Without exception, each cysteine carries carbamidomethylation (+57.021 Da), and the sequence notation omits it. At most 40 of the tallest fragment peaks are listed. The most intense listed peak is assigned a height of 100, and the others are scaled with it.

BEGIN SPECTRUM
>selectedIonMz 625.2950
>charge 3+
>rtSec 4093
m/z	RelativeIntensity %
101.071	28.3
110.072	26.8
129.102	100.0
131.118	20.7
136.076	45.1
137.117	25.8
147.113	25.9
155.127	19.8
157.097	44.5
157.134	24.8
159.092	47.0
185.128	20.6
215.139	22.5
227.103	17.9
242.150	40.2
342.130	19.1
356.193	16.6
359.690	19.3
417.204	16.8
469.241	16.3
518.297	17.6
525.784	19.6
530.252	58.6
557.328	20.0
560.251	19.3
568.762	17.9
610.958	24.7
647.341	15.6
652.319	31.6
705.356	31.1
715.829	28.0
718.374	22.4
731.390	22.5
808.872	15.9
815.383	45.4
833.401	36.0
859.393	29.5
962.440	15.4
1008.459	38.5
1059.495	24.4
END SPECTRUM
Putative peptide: (+43.01)-LTWHAYPEDAENKEK
Confidence: 0.99
Modified residues: carbamylation on the N-terminus
Molecular formula: C83H120N22O28
Calculated mass: 1872.8642 Da
Error: -0.6 ppm
Intensity explained: 62%
Bond coverage: 11 of 14
Protein: Chromobox protein homolog 5 (CBX5, P45973)
Residues: 172-186
Protein's organism: Homo sapiens
Peaks accounted for:
110.07 imm H
129.10 a1+
136.08 imm Y
147.11 y1+
157.10 b1+
159.09 imm W
227.10 internal-PE
342.13 internal-PED
359.69 y6++
417.20 y7++
518.30 y4+
530.25 y9++
647.34 y5+
652.32 b5+
715.83 y12++
718.37 y6+
808.87 y13++
815.38 b6+
833.40 y7+
859.39 y14++
962.44 y8+
1059.50 y9+

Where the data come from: Source species: Homo sapiens. Experimental condition: material: cells; strain: 143B.TK- and its rho0 derivative (mixed); method: SILAC labelling, Q Exactive; silac mix: rho0 cells versus parental 143B.TK- cells. Proteins were cut into peptides with trypsin. Acquired with HCD fragmentation.